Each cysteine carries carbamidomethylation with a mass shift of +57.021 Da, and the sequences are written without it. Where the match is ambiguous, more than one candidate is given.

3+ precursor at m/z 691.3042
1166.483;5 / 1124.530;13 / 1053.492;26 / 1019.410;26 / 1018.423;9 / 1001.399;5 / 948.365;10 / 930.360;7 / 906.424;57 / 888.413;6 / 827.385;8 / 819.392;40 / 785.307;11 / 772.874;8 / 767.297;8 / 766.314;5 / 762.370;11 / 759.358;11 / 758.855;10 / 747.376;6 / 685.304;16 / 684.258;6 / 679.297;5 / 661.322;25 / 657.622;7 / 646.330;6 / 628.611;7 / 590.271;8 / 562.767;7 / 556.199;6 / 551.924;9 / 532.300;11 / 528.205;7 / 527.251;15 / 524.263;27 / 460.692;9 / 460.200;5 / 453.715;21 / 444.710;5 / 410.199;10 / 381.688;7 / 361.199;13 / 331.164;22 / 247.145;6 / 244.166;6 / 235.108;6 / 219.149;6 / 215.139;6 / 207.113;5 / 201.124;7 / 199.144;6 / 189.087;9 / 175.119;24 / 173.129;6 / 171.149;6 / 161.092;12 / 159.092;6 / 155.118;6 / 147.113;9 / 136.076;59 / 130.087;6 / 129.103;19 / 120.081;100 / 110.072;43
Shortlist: {"TSDN[+0.9840]HGATYAFSGTHYWR": "secure, 99%"}
PTMs: deamidation on N4; Monoisotopic mass: 2070.8820 Da; Explained intensity: 82%; Backbone bonds with an ion: 16 of 17; Protein: Hemopexin (HPX, P02790); Taxon: Homo sapiens; Precursor neutral mass: 2070.891 Da
What each peak is: 120.081 [Imm-F], 136.076 [Imm-Y], 906.424 [y7], 110.072 [Imm-H], 819.392 [y6], 524.263 [y3], 1019.410 [b10], 1053.492 [y8], 661.322 [y4], 175.119 [y1], 331.164 [y4^2], 453.715 [y7^2], 685.304 [p-H2O^3], 527.251 [y8^2], 361.199 [y2], 1124.530 [y9], 161.092 [a2], 785.307 [b8], 762.370 [y5], 759.358 [y13^2 isotope], 948.365 [b9], 410.199 [y6^2], 758.855 [y13^2], 189.087 [b2], 767.297 [b8-H2O], 827.385 [y14^2], 590.271 [y15^3], 930.360 [b9-H2O], 657.622 [y17^3], 628.611 [y16^3], 562.767 [y9^2], 381.688 [y5^2], 528.205 [a5], 888.413 [y7-H2O], 235.108 [int YA], 556.199 [b5], 159.092 [Imm-W], 684.258 [b7], 207.113 [int YA-CO], 766.314 [b15-NH3^2], 1001.399 [b10-H2O], 1166.483 [b11], 444.710 [y7-H2O^2]

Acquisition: The sample material stems from Homo sapiens. Fragmentation: HCD.